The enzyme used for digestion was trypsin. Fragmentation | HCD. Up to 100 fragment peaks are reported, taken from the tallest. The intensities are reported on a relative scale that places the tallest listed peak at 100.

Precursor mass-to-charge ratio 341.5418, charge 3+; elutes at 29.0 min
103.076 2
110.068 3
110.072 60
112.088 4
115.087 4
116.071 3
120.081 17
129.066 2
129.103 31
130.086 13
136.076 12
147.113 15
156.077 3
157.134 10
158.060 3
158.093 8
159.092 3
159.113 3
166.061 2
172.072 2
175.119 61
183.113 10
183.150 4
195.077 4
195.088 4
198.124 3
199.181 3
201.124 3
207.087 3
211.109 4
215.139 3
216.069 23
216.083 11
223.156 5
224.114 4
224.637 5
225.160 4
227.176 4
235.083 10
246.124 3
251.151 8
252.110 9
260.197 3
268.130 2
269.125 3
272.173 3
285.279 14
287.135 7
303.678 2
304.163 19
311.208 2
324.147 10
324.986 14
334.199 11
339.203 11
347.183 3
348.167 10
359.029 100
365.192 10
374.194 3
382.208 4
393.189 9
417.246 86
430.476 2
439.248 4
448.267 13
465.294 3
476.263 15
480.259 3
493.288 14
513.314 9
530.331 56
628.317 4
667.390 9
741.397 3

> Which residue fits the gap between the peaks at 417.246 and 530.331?
It works out to 113.085, which fits leucine or isoleucine (L/I) (residue mass 113.084).

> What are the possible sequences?
KLNHLLER, very high

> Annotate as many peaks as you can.
175.12 [y_1+], 304.16 [y_2+], 417.25 [y_3+], 530.33 [y_4+], 667.39 [y_5+], 334.20 [y_5++], 493.29 [b_4+], 158.09 [y_1-NH3+], 287.14 [y_2-NH3+], 439.25 [y_7-NH3++], 225.16 [b_2-NH3+], 339.20 [b_3-NH3+], 476.26 [b_4-NH3+], 465.29 [a_4+], 199.18 [int LL-CO], 223.16 [int HL-CO], 224.11 [int NH-CO], 227.18 [int LL], 251.15 [int HL], 252.11 [int NH], 365.19 [int LNH], 110.07 [immonium H], 112.09 [immonium R-NH3]

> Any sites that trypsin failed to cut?
Yes, 1: after K1.

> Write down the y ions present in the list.
y1, y2, y3, y4 and y5.

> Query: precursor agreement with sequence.
The calculated value is m/z 341.5417, and the resulting error is +0.3 ppm.

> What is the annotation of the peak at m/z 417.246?
The ion y_3+ accounts for m/z 417.246: the last 3 residues (LER), charge 1+.